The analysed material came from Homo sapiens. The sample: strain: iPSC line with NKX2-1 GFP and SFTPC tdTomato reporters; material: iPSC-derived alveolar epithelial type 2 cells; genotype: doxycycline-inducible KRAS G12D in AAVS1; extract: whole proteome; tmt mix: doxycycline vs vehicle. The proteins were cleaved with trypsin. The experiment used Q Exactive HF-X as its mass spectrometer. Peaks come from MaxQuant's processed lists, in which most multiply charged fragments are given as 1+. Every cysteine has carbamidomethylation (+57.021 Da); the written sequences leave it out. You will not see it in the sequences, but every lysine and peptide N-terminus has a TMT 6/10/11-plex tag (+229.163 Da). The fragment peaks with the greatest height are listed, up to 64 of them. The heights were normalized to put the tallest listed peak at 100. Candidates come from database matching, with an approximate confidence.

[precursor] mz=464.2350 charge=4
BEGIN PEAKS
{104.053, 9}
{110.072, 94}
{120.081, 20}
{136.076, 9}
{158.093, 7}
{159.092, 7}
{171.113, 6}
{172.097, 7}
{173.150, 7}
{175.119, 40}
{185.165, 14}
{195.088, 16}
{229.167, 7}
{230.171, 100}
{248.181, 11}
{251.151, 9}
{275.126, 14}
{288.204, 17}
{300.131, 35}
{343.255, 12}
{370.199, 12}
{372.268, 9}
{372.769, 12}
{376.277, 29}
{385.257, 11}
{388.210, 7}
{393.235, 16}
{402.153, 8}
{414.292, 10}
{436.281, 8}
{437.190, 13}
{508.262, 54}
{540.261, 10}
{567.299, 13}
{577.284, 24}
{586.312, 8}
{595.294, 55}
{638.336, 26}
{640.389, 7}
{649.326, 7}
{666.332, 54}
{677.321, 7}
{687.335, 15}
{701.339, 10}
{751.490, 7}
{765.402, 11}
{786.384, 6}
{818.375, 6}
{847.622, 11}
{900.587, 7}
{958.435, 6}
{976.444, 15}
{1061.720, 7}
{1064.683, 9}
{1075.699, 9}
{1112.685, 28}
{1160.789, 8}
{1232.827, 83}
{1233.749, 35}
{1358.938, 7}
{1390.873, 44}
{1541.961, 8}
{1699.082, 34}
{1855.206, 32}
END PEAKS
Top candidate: YDSAVLGTMHLHHGS (prob. 0.99)
Calculated mass: 1852.9093 Da | Mass error: +0.9 ppm | Bond coverage: 10 of 14 | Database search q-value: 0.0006 | From protein: Ankyrin repeat domain-containing protein 10 (ANKRD10, Q9NXR5) | Organism: Homo sapiens | Stretches of unproven order: G7-T8, H10-L11, H13-S15
Fragment assignments: 104.053: imm M, 110.072: imm H, 136.076: imm Y, 230.171: intact tag, 300.131: y3, 388.210: internal-HLH, 393.235: b1, 437.190: y4, 508.262: b2, 567.299: a3, 577.284: b3-H2O, 595.294: b3, 638.336: a4, 666.332: b4, 687.335: y6, 765.402: b5, 818.375: y7, 958.435: y9-H2O, 976.444: y9